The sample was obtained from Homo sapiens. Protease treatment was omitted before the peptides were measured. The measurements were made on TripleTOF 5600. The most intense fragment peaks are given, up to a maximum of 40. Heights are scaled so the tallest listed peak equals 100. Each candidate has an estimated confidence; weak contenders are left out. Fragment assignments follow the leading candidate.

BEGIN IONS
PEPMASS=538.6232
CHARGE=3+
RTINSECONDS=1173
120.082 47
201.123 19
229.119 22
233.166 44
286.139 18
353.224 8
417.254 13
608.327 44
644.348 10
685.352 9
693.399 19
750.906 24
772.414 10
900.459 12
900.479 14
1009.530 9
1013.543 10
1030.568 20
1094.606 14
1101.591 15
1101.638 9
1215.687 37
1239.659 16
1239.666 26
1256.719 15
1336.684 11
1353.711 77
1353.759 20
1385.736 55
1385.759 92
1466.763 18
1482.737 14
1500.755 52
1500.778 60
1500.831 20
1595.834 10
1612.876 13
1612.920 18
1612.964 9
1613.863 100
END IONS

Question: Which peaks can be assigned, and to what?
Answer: 201.123 a2, 229.119 b2, 286.139 b3, 417.254 y3, 608.327 y10^2, 685.352 y5-NH3, 693.399 y12^2, 750.906 y13^2, 1013.543 y8-NH3, 1030.568 y8, 1101.591 y9, 1215.687 y10, 1385.759 y12, 1466.763 b13, 1482.737 y13-H2O, 1500.778 y13, 1613.863 p

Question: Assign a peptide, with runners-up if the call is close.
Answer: LDGLNASQIRELRE
How sure: very strong
Could also be: none close

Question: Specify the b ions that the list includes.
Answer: b2, b3 and b13.